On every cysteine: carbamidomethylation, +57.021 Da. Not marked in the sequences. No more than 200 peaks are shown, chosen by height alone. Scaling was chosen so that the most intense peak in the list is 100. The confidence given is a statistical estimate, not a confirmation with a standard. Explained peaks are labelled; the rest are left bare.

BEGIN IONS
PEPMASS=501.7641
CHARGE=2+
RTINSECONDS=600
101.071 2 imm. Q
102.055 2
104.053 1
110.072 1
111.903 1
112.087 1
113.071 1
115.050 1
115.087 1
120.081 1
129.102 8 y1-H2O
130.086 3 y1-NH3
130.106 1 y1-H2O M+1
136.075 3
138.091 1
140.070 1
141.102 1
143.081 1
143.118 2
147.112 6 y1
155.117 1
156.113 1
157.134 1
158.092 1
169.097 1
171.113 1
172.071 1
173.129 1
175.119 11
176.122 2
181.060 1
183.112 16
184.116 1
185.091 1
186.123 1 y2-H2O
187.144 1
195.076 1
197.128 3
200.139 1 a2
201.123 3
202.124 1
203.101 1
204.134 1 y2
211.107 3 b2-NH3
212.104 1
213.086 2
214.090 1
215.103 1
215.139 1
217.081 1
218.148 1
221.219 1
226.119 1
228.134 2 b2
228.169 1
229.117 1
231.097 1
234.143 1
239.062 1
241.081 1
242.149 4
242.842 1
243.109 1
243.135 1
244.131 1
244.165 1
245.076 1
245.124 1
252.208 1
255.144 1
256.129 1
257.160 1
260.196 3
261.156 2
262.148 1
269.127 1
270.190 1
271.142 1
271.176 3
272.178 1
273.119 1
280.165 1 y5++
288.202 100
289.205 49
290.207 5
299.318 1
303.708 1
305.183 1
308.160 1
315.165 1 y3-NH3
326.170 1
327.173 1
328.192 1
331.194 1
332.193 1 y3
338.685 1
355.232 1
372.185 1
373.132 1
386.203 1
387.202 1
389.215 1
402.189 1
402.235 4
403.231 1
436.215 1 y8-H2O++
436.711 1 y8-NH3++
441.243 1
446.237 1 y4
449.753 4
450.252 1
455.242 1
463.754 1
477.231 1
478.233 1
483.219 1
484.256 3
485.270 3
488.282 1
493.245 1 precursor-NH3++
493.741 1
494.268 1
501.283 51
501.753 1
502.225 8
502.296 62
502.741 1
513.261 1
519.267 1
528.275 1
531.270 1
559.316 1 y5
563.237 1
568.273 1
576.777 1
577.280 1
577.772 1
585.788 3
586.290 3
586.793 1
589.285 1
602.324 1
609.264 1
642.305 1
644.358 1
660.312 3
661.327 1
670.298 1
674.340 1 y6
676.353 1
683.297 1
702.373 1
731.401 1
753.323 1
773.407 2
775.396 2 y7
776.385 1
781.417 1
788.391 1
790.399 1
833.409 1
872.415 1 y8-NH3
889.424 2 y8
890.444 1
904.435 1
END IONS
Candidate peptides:
  INTDLNQGK, probability 90%
Mods: none; Molecular formula: C41H71N13O16; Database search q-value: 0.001; From protein: Mitogen-activated protein kinase kinase 4 (MKK4, O80397); Protein positions: 243-251; Organism: Arabidopsis thaliana; Precursor neutral mass: 1001.514 Da; Order not shown by the fragments: none

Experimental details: Sample organism: Arabidopsis thaliana. Conditions of this sample: material: anthers; time: flower stage 12-15; genotype: QQS overexpression (35S:QQS-Flag); extract: anti-FLAG immunoprecipitation. The proteins underwent trypsin digestion. MS2 spectra: HCD, acquired on LTQ.